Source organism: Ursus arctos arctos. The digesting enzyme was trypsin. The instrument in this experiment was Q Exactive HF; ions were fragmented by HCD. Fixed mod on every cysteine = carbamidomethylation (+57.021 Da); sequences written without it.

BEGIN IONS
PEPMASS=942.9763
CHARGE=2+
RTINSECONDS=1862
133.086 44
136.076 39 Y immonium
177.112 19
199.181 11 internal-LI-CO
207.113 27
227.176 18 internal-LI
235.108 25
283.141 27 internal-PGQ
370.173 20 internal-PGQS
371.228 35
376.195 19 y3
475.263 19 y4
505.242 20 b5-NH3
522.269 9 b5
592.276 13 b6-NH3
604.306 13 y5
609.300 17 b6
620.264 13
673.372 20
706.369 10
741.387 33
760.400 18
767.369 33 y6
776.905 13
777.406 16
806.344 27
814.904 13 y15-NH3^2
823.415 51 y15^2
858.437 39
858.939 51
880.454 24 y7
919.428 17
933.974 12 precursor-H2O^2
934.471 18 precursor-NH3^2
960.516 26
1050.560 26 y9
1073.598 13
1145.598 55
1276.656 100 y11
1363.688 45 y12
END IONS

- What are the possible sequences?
  (-17.03)-QKPGQSPEGLIYEVSNR
ID confidence: firm, 99%
Other contenders: none found

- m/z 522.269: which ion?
  What appears at m/z 522.269 is b5, namely the first 5 residues (QKPGQ), charge 1+.

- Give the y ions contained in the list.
  y3, y4, y5, y6, y7, y9, y11, y12 and y15.